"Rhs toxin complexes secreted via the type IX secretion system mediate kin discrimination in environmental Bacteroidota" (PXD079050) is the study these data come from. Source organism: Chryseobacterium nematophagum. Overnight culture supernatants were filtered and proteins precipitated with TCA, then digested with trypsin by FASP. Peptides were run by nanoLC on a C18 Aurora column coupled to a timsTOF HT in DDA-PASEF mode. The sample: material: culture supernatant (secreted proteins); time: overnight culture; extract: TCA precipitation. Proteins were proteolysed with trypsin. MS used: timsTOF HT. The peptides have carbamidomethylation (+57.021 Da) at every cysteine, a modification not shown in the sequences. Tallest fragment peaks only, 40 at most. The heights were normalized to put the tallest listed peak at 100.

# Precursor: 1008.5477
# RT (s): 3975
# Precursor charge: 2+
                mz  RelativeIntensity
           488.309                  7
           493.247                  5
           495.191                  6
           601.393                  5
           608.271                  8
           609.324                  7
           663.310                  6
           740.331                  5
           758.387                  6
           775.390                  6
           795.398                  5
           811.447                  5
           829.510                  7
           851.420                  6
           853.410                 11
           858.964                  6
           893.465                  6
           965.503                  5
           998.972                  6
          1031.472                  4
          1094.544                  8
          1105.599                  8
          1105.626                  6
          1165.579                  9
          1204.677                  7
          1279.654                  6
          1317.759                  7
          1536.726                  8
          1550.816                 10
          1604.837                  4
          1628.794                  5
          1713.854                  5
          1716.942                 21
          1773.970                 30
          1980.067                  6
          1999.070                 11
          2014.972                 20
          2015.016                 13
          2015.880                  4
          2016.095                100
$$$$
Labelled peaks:
  488.309 y4+
  601.393 y5+ +L
  829.510 y7+ +VE
  1105.626 y9+ +FE
  1204.677 y10+ +V
  1317.759 y11+ +L
  1716.942 y15+
  858.964 y15++
  1773.970 y16+ +G
  493.247 b5-H2O+
  795.398 b8-NH3+
  893.465 b9-H2O+
  2016.095 prec+
Ranked matches:
1. EIGPNSTLVFEVELLDIK	highly likely
Explained intensity: 51%; Bonds covered: 8 of 17; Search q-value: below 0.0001; Protein match: Peptidyl-prolyl cis-trans isomerase (D1631_15770, A0A3M7TJ13); Location: 127-144; Protein's organism: Chryseobacterium nematophagum; Measured neutral mass: 2015.081 Da; Residues whose order the peaks leave open: E1-I2, P4-T7, F10-E11, V12-E13, L15-K18